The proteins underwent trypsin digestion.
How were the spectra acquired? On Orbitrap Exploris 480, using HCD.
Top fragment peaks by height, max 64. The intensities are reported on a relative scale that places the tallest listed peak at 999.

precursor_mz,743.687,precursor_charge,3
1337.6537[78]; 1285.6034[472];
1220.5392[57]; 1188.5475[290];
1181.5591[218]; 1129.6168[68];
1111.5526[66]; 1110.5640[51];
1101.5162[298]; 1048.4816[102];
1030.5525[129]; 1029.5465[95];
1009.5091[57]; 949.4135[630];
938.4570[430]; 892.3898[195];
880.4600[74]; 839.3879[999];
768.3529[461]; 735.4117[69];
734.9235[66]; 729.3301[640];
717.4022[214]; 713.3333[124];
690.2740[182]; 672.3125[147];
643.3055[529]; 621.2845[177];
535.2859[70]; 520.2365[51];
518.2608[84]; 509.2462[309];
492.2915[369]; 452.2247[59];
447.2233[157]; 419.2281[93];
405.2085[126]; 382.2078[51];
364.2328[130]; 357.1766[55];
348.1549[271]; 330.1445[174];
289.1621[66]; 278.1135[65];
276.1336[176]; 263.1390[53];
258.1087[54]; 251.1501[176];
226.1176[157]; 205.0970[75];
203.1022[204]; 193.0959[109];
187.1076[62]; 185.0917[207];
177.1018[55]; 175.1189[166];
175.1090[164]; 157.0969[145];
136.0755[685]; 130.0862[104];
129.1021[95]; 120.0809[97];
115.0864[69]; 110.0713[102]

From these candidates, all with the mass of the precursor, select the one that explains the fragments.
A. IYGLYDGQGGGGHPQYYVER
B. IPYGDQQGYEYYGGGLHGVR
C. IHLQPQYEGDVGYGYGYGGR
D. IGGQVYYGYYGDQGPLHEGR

Option: C; peptide: IHLQPQYEGDVGYGYGYGGR.

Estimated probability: 0.99
Matched peaks:
110.0713 → H immonium
136.0755 → Y immonium
175.1189 → y1
251.1501 → b2
278.1135 → internal GYG
289.1621 → y3
364.2328 → b3
452.2247 → y4
492.2915 → b4
509.2462 → y5
672.3125 → y6
690.2740 → internal PQYEGD
717.4022 → b6
729.3301 → y7
880.4600 → b7
892.3898 → y8
949.4135 → y9
1009.5091 → b8
1048.4816 → y10
1181.5591 → b10
1220.5392 → y12
1337.6537 → b12